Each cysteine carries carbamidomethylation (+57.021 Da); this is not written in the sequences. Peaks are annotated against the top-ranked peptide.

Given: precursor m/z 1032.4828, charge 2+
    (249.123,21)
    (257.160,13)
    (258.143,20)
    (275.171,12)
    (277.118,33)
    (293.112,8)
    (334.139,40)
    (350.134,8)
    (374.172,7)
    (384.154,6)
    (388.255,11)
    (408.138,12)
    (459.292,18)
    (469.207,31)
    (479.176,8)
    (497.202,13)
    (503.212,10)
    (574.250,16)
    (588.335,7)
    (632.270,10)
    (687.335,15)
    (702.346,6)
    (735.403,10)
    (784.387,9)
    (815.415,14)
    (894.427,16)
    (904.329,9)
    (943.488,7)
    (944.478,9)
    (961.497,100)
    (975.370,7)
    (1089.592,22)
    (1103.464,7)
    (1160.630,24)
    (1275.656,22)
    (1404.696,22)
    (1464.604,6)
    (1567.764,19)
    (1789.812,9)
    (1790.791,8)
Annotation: 275.17 [y2], 388.26 [y3], 459.29 [y4], 588.34 [y5], 735.40 [y6], 961.50 [y8], 1089.59 [y9], 1160.63 [y10], 1275.66 [y11], 1404.70 [y12], 1567.76 [y13], 784.39 [y13^2], 894.43 [y15^2], 277.12 [b2], 334.14 [b3], 497.20 [b4], 904.33 [b7], 975.37 [b8], 1103.46 [b9], 257.16 [y2-18], 258.14 [y2-17], 943.49 [y8-18], 944.48 [y8-17], 249.12 [a2], 469.21 [a4], 293.11 [internal YE], 350.13 [internal EGY], 374.17 [internal PEF], 384.15 [internal GYY], 408.14 [internal YED], 479.18 [internal YEDA], 503.21 [internal PEFE], 574.25 [internal PEFEA], 687.34 [internal PEFEAL]
Best hit: FEGYYEDAKPEFEALQK, 99%
PTMs: none
Theoretical neutral mass: 2062.9524 Da
Mass error: -0.6 ppm
Backbone bonds with an ion: 13 of 16
Source protein: Carboxy-processing protease (PBR_0012, D8DXI2)
Residues: 470-486
Species: Segatella baroniae
Measured neutral mass: 2062.951 Da
Order not fixed by the main ion series: F1-E2, P10-E11, Q16-K17

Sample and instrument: Sampled organism(s): Segatella baroniae B14. Experimental condition: strain: B14; material: cells; medium: M2-B. The peptides come from proteins digested with trypsin. The instrument was Q Exactive HF, and the fragmentation method was HCD.